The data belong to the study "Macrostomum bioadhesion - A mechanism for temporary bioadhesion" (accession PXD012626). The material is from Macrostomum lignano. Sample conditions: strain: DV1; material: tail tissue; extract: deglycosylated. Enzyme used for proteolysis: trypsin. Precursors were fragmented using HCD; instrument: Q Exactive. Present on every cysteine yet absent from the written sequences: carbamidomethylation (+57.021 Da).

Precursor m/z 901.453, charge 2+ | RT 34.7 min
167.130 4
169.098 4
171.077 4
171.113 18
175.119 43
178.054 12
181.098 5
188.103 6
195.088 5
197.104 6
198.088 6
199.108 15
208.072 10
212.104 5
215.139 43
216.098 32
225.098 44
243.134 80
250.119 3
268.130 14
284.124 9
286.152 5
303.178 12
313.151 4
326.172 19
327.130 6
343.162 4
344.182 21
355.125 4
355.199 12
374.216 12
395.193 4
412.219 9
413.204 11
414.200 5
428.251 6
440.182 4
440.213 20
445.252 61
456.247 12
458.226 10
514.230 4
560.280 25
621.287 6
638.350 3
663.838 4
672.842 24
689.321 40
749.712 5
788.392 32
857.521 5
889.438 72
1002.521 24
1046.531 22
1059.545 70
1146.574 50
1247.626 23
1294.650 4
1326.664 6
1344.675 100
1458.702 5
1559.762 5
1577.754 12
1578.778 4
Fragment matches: 175.119 [y1 +R] | 303.178 [y2 +Q] | 374.216 [y3 +A] | 445.252 [y4 +A] | 560.280 [y5 +D] | 689.321 [y6 +E] | 788.392 [y7 +V] | 889.438 [y8 +T] | 1002.521 [y9 +L] | 1059.545 [y10 +G] | 1146.574 [y11 +S] | 1247.626 [y12 +T] | 1344.675 [y13 +P] | 672.842 [y13++] | 1559.762 [y15 +TN] | 243.134 [b2 +LE] | 344.182 [b3 +T] | 458.226 [b4 +N] | 286.152 [y2-NH3] | 1326.664 [y13-H2O] | 663.838 [y13-H2O++] | 326.172 [b3-H2O] | 440.213 [b4-H2O] | 215.139 [a2] | 171.113 [internal-GL] | 181.098 [internal-PT-H2O] | 188.103 [internal-TN-CO] | 198.088 [internal-TN-H2O] | 199.108 [internal-PT] | 212.104 [internal-NP] | 216.098 [internal-TN] | 313.151 [internal-TNP] | 343.162 [internal-PTSG] | 414.200 [internal-TNPT] | 456.247 [internal-PTSGL]
Suggested sequence: LETNPTSGLTVEDAAQR
Chance of being right: 99%
Modifications: none | Calculated mass: 1800.8854 Da | Matched intensity: 79% | Cleavages seen: 15 of 16 | Neutral mass: 1800.891 Da | Order not shown by the fragments: L1-E2